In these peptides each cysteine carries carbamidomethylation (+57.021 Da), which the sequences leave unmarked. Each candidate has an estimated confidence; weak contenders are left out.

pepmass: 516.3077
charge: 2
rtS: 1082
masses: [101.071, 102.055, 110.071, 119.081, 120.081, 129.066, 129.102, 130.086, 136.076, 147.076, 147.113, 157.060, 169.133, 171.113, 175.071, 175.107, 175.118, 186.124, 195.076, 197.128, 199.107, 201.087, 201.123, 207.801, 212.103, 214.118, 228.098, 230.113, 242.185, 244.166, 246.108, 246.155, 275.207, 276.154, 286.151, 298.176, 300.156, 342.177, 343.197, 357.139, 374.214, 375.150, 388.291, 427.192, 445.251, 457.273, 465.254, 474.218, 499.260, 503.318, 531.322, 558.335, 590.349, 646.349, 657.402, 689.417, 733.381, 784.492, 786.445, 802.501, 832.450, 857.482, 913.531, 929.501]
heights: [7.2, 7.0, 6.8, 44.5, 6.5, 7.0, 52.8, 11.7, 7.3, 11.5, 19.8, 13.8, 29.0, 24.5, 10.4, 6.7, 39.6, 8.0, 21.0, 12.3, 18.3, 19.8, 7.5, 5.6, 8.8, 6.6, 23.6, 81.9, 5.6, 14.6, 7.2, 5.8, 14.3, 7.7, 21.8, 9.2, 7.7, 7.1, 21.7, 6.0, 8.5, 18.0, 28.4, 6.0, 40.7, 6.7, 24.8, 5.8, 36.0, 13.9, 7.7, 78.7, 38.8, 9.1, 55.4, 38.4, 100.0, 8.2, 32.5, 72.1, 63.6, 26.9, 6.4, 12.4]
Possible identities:
1. TQLVSN(+0.98)LKK, 0.99
Modified residues: deamidation on N6
Elemental formula: C45H82N12O15
Monoisotopic mass: 1030.6023 Da
Explained intensity: 31%
Cleavages seen: 7 of 8
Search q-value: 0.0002
Species: Homo sapiens
Observed mass: 1030.601 Da
Order not shown by the fragments: T1-Q2
Annotation: 101.07 = imm Q, 129.10 = y1-H2O, 130.09 = y1-NH3, 147.11 = y1, 212.10 = b2-H2O, 230.11 = b2, 275.21 = y2, 343.20 = b3, 388.29 = y3, 457.27 = y8-NH3++, 503.32 = y4, 590.35 = y5, 689.42 = y6, 784.49 = y7-H2O, 802.50 = y7, 913.53 = y8-NH3

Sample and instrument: Sampled organism(s): Homo sapiens. Sample details: material: right atrium biopsy; clinical group: mitral valve regurgitation; fraction: 3. Digestion was done with trypsin. Recorded with HCD fragmentation (instrument: Q Exactive).